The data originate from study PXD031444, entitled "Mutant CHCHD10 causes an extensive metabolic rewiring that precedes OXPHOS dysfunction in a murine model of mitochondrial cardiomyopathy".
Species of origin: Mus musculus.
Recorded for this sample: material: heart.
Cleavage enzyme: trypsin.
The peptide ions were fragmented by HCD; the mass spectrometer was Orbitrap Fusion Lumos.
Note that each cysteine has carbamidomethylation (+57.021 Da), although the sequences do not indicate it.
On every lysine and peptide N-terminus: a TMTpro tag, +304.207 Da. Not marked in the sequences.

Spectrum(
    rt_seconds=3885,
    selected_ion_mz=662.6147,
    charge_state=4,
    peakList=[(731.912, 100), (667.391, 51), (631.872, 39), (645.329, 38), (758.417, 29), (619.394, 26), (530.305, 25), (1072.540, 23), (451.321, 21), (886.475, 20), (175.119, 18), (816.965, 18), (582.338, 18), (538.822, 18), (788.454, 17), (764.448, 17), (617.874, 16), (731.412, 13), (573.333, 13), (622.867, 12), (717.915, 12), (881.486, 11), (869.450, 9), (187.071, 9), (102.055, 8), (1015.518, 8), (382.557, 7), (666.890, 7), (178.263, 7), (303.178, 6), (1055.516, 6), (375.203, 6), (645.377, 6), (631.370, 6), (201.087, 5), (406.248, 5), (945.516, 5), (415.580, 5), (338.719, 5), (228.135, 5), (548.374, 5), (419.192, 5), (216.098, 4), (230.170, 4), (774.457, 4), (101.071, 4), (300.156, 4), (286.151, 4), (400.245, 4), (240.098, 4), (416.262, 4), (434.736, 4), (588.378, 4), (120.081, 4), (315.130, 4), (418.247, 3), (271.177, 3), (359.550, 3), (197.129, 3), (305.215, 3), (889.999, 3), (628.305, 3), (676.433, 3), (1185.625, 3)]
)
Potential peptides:
  KH[+15.9949]ADSVAELGEQIDNLQR (70%)
Measured neutral mass: 2646.430 Da
Identified fragments:
b8++ 731.91
b7++ 667.39
b6++ 631.87
y5 645.33
y6 758.42
y4 530.31
y9 1072.54
y7 886.48
y1 175.12
b10++ 816.97
b5++ 582.34
b4++ 538.82
b9++ 788.45
b5-H2O++ 573.33
b6-H2O++ 622.87
b11++ 881.49
y7-NH3 869.45
int(AD) 187.07
imm E 102.06
y8 1015.52
y2 303.18
y9-NH3 1055.52
int(AE) 201.09
b12++ 945.52
int(NL) 228.14
imm Q 101.07
int(VAE) 300.16
y2-NH3 286.15
y3 416.26
y7-H2O++ 434.74
int(GEQ) 315.13
b4+++ 359.55
cleaved tag 305.22
y5-NH3 628.31
y10 1185.63